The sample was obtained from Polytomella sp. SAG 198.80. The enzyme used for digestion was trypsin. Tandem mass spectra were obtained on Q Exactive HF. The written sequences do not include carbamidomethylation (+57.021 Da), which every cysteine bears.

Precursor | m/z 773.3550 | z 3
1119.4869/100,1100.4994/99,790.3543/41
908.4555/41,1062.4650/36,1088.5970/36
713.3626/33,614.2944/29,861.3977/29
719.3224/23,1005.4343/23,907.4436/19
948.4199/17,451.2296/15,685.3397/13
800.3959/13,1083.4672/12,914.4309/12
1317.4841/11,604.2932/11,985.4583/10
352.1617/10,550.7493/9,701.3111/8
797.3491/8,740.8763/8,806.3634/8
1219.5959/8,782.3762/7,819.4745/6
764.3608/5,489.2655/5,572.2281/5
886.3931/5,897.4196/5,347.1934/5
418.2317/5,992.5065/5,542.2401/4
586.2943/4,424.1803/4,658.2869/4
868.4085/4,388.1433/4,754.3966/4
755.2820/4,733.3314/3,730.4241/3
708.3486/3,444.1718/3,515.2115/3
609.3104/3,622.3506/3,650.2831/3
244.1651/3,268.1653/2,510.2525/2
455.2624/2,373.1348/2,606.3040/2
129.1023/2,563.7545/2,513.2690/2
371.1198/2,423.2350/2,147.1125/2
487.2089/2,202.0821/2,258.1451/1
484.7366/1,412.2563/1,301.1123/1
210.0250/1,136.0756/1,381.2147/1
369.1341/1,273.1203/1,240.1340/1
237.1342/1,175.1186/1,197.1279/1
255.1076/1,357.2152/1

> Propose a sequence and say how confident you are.
VDHVYVSNADVGGGSAADDAAAEK
Match confidence: 99%

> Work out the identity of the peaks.
1119.49: y13; 1100.50: b10; 790.35: y8; 1062.47: y12; 713.36: b6; 614.29: b5; 861.40: y9; 719.32: y7; 1005.43: y11; 948.42: y10; 451.23: b4; 800.40: b7; 1083.47: b10-NH3; 914.43: b8; 604.29: y6; 985.46: b9; 352.16: b3; 550.75: b10++; 701.31: y7-H2O; 782.38: b7-H2O; 489.27: y5; 897.42: b8-NH3; 347.19: y3; 418.23: y4; 542.24: b10-NH3++; 586.29: y6-H2O; 658.29: y15-H2O++; 388.14: int(SNAD); 373.13: int(AADD); 129.10: y1-H2O; 423.24: a4; 147.11: y1; 202.08: int(SN); 258.15: y2-H2O; 484.74: b9-NH3++; 301.11: int(NAD); 136.08: immonium Y; 273.12: int(SNA); 237.13: int(HV); 255.11: int(SNA-H2O)

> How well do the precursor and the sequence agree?
-1.2 ppm, based on a calculated m/z of 773.3559.

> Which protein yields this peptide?
MPN domain-containing protein (PPAR00522_LOCUS19701, A0A7S0YUK7, Polytomella parva), residues 954 to 977.

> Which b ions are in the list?
b3, b4, b5, b6, b7, b8, b9 and b10.